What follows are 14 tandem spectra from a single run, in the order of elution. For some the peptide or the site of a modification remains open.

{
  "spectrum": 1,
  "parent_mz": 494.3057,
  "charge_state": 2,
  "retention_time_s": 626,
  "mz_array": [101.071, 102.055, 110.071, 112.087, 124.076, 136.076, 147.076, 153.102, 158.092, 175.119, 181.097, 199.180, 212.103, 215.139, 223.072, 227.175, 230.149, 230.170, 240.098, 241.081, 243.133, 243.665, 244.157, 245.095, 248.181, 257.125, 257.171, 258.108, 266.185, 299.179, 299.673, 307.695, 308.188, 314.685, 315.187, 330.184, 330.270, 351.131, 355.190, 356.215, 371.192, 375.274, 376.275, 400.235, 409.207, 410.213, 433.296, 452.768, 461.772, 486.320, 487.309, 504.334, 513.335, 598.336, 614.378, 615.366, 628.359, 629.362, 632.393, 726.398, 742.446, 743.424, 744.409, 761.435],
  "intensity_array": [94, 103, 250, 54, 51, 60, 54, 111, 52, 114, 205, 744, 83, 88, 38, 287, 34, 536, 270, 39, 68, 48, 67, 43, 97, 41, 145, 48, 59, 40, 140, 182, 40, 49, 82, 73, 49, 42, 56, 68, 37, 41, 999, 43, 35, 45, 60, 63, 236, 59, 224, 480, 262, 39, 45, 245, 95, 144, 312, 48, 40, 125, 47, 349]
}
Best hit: (ac)-VLTQAGK(tmt) (toss-up, 55%); none of these (toss-up, 45%)
Explained peaks:
* 101.071 = imm. Q
* 227.175 = a2
* 230.170 = cleaved tag
* 257.125 = int QAG
* 308.188 = y4-NH3 2+
* 356.215 = b3
* 376.275 = y1
* 433.296 = y2
* 486.320 = y3-H2O
* 487.309 = y3-NH3
* 504.334 = y3
* 614.378 = y4-H2O
* 615.366 = y4-NH3
* 632.393 = y4

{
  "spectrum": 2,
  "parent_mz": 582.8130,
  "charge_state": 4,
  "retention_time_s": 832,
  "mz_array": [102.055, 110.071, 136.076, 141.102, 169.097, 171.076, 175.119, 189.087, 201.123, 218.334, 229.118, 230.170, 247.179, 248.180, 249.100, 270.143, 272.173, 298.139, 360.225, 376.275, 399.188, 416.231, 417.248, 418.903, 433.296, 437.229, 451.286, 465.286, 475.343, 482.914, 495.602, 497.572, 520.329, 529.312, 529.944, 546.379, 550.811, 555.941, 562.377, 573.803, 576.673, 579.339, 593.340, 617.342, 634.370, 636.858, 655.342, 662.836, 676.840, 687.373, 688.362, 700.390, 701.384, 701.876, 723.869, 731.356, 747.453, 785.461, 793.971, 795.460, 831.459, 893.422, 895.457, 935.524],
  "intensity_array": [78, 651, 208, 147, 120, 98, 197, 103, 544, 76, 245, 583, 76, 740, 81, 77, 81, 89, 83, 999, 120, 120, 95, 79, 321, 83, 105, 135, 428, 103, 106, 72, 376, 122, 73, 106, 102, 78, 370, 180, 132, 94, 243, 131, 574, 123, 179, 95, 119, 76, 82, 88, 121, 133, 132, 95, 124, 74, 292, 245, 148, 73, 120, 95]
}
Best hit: unidentified

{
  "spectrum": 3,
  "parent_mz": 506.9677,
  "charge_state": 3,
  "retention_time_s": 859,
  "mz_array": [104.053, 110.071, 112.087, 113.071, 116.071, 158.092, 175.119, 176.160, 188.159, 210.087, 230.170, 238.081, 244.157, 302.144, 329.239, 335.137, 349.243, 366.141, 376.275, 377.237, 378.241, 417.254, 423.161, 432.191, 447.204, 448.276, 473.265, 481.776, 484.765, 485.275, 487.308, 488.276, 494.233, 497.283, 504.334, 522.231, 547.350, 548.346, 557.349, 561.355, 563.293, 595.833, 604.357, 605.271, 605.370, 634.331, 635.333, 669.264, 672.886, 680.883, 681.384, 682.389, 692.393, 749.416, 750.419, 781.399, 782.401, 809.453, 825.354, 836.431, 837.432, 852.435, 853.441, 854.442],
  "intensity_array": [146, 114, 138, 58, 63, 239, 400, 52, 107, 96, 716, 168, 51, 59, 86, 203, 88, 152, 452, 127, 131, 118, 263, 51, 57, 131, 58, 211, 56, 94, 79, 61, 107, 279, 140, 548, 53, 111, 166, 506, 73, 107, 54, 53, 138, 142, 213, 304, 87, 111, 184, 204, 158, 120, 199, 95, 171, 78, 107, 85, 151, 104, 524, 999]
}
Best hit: (tmt)-VLDETAK(tmt)ER (toss-up, 40%); none of these (toss-up, 60%)
Explained peaks:
* 112.087 = imm. R-NH3
* 158.092 = y1-NH3
* 175.119 = y1
* 230.170 = cleaved tag
* 329.239 = b1
* 417.254 = y5 2+
* 473.265 = y6-NH3 2+
* 481.776 = y6 2+
* 557.349 = b3
* 595.833 = y8 2+
* 672.886 = b8 2+

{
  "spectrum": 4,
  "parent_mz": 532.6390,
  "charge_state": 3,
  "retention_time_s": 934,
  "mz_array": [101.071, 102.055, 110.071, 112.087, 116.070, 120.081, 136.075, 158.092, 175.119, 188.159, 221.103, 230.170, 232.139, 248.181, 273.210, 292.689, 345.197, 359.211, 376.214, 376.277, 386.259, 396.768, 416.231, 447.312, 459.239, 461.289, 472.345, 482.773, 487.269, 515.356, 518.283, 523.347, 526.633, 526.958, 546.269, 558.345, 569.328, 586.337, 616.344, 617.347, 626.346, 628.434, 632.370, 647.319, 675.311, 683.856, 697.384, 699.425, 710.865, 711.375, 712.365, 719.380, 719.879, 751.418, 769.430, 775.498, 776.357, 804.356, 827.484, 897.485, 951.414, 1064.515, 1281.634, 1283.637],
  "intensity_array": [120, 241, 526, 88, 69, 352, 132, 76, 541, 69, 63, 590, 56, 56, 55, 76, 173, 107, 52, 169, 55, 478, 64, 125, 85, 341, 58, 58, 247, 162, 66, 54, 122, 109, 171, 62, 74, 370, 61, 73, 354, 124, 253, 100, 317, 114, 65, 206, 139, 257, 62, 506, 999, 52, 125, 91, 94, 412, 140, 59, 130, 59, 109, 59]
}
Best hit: (tmt)-EQVLQHTALTAR (very likely, 90%)
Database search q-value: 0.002
Order taken from the database: T7-A11
Explained peaks:
* 101.071 = imm. Q
* 102.055 = imm. E
* 110.071 = imm. H
* 112.087 = imm. R-NH3
* 158.092 = y1-NH3
* 175.119 = y1
* 230.170 = cleaved tag
* 359.211 = b1
* 376.214 = y7-H2O 2+
* 482.773 = b6 2+
* 487.269 = b2
* 526.633 = p-H2O 3+
* 526.958 = p-NH3 3+
* 558.345 = a3
* 586.337 = b3
* 632.370 = y6
* 699.425 = b4
* 751.418 = y7-H2O
* 769.430 = y7
* 827.484 = b5
* 897.485 = y8

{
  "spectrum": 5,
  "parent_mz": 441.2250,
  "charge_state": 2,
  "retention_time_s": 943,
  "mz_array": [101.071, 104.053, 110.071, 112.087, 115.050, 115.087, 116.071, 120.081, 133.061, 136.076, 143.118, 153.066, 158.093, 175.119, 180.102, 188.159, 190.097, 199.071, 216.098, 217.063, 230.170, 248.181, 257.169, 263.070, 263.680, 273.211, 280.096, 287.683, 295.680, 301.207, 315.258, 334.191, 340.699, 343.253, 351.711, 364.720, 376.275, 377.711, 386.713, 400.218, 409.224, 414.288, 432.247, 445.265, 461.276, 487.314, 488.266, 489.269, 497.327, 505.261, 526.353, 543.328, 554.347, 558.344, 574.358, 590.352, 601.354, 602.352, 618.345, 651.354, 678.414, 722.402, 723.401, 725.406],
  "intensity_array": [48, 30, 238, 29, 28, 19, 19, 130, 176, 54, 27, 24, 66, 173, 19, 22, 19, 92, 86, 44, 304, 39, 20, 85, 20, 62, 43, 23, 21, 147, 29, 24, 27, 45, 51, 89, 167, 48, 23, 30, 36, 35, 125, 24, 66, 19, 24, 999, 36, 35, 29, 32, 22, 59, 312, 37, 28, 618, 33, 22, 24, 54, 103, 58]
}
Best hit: no reliable match

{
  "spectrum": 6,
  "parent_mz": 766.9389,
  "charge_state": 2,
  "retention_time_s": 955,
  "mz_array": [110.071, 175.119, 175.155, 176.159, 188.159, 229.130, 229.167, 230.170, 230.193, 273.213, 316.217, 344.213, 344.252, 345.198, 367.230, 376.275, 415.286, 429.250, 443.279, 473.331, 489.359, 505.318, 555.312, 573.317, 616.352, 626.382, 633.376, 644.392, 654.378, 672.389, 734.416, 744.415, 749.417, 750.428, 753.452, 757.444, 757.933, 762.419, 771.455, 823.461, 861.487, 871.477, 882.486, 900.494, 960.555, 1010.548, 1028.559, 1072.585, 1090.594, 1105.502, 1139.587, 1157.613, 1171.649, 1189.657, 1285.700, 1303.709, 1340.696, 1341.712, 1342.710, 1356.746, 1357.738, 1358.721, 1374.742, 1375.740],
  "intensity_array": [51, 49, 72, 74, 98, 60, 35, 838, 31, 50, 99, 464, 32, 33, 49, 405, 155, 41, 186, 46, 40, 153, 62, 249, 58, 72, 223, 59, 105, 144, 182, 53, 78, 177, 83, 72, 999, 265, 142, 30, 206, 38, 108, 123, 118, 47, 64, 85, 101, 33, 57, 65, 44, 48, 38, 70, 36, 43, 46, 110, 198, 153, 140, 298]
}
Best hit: (tmt)-NLTGGLGGEEK(tmt) (toss-up, 50%); none of these (toss-up, 50%)
Explained peaks:
* 230.170 = cleaved tag
* 316.217 = a1
* 344.213 = b1
* 376.275 = y1
* 505.318 = y2
* 616.352 = y3-H2O
* 644.392 = a5
* 654.378 = b5-H2O
* 672.389 = b5
* 757.933 = p-H2O 2+
* 861.487 = y6
* 882.486 = b8-NH3
* 900.494 = y7-H2O
* 1010.548 = b9-H2O
* 1028.559 = b9
* 1139.587 = b10-H2O
* 1171.649 = y10-H2O
* 1189.657 = y10

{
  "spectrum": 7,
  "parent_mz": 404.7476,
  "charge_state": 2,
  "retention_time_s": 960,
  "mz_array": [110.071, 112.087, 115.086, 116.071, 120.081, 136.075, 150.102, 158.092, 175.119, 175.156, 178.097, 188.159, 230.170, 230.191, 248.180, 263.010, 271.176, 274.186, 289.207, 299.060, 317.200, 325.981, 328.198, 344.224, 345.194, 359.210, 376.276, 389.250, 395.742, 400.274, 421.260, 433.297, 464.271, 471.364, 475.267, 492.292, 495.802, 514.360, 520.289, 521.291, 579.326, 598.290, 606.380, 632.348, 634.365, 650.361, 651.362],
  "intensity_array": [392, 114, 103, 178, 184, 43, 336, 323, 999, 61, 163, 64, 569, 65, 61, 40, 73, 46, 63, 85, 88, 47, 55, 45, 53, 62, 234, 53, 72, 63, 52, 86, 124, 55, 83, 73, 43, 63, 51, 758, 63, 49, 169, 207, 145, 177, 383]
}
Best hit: unidentified

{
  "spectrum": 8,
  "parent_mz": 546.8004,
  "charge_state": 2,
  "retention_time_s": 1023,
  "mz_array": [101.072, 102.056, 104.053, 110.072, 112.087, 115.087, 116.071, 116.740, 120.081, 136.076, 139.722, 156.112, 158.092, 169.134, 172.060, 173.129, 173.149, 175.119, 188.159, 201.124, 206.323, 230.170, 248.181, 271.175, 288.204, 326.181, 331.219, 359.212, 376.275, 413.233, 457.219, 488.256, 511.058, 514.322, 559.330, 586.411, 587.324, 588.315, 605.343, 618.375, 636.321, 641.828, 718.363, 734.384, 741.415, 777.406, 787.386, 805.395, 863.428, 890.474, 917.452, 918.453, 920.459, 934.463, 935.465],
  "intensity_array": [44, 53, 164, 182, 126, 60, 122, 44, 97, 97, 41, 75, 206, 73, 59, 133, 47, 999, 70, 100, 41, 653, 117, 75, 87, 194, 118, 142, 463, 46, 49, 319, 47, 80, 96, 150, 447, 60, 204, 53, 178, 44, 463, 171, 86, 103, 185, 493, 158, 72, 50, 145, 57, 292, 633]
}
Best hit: (tmt)-EEVMSLR (very likely, 85%); none of these (long shot, 15%)
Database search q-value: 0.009
Order taken from the database: none
Explained peaks:
* 102.056 = imm. E
* 104.053 = imm. M
* 112.087 = imm. R-NH3
* 158.092 = y1-NH3
* 173.129 = int SL-CO
* 175.119 = y1
* 201.124 = int SL
* 230.170 = cleaved tag
* 271.175 = y2-NH3
* 288.204 = y2
* 331.219 = a1
* 359.212 = b1
* 488.256 = b2
* 559.330 = a3
* 587.324 = b3
* 588.315 = y5-NH3
* 605.343 = y5
* 718.363 = b4
* 734.384 = y6
* 777.406 = a5
* 787.386 = b5-H2O
* 805.395 = b5

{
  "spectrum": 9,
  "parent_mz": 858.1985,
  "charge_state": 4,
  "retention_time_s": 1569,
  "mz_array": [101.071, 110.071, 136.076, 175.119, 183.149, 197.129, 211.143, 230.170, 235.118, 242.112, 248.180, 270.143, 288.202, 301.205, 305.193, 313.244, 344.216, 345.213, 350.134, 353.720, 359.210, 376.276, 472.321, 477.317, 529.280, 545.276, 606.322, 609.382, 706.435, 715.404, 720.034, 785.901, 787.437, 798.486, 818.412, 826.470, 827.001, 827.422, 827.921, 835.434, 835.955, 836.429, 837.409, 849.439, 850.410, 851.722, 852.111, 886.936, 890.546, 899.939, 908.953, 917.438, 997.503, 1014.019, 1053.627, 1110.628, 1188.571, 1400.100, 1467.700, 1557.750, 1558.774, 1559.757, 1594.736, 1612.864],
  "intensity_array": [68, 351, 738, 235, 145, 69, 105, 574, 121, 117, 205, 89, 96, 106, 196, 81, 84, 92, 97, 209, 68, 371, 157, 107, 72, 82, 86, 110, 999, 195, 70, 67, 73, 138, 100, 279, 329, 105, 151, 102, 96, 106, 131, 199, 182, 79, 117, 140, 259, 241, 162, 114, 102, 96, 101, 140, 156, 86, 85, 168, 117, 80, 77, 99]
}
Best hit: unknown

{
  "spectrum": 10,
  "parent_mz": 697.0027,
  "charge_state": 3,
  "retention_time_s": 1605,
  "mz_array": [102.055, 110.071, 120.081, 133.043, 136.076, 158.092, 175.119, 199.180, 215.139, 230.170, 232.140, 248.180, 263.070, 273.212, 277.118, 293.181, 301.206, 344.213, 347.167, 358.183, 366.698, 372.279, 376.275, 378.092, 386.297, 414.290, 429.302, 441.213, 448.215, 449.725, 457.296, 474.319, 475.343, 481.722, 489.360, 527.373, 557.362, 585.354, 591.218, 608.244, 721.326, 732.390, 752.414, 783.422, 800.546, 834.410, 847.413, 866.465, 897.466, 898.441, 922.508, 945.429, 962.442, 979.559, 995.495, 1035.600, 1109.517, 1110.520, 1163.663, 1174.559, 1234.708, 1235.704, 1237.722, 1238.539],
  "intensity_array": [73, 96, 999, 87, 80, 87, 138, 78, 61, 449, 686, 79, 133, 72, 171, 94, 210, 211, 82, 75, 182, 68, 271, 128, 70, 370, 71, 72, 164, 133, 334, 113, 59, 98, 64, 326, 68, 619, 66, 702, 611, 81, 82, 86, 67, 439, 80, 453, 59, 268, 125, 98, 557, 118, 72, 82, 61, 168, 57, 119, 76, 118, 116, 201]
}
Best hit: no peptide assigned

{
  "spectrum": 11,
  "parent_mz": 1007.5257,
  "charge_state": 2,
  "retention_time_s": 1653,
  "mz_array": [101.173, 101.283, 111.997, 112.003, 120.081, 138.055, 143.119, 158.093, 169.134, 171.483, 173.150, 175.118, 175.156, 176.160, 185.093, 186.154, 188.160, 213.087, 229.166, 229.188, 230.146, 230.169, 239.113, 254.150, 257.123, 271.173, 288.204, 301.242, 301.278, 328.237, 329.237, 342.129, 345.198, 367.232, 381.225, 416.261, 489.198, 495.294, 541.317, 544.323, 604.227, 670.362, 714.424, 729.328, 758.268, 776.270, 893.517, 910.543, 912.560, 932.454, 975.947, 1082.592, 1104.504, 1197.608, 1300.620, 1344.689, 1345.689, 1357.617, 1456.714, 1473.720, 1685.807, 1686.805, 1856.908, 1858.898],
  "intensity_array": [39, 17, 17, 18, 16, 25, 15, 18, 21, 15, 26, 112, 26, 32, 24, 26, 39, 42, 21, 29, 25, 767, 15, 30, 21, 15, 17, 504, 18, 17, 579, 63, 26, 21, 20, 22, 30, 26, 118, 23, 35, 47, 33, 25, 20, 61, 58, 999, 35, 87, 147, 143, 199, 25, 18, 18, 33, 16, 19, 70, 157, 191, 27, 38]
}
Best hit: no peptide assigned

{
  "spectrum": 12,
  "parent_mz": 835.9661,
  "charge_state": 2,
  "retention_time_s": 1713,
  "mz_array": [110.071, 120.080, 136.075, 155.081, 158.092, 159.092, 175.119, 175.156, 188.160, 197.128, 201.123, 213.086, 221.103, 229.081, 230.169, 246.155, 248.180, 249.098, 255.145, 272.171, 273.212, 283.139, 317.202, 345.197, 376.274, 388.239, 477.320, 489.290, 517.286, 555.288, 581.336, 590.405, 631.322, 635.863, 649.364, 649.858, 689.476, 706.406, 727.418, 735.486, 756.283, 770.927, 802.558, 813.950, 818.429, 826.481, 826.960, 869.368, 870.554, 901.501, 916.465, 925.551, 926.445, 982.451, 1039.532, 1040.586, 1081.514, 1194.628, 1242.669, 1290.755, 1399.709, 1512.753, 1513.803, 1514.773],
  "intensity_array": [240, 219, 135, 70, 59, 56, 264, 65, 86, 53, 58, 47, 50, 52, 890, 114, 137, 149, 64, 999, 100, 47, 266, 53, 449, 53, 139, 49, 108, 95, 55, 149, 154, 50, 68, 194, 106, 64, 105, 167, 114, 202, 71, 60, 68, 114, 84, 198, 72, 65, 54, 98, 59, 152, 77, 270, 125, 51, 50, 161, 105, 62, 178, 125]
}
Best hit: not identified

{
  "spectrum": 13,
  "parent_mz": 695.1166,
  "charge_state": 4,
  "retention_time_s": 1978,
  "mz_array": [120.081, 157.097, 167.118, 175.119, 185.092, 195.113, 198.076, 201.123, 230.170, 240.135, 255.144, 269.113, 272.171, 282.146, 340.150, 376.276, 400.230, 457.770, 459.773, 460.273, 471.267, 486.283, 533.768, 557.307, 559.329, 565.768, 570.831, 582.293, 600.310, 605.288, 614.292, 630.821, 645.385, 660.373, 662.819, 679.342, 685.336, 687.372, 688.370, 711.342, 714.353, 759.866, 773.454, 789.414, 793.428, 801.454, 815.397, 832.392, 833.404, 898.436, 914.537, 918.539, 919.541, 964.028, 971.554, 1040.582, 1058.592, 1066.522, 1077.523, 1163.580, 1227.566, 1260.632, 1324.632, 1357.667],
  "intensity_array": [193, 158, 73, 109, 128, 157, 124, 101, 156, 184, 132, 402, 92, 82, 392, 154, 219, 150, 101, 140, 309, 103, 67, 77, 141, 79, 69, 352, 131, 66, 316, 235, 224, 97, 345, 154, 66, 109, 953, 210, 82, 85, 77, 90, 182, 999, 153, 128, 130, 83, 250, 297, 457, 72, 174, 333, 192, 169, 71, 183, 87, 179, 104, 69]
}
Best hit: unassigned

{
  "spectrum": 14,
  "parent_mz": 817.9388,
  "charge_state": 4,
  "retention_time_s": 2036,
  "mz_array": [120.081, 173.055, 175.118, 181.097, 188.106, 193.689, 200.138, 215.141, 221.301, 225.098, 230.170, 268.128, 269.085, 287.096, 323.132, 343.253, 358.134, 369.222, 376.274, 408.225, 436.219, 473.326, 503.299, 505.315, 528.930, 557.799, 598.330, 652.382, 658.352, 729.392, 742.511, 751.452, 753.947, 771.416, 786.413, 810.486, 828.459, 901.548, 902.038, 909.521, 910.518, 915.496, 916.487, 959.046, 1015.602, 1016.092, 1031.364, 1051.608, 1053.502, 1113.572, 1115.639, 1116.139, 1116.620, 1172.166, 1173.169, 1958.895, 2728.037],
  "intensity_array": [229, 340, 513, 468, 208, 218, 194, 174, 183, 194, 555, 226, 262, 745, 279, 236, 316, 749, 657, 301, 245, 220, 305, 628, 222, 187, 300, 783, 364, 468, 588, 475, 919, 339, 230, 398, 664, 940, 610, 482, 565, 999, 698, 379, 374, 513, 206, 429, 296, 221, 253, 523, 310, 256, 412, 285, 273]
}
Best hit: no confident match

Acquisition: Organism(s): Gallus gallus. Recorded for this sample: strain: specific-pathogen-free chicken; material: bursa of Fabricius; fraction: 5. Cleavage enzyme: trypsin. Recorded with HCD fragmentation (instrument: Q Exactive Plus).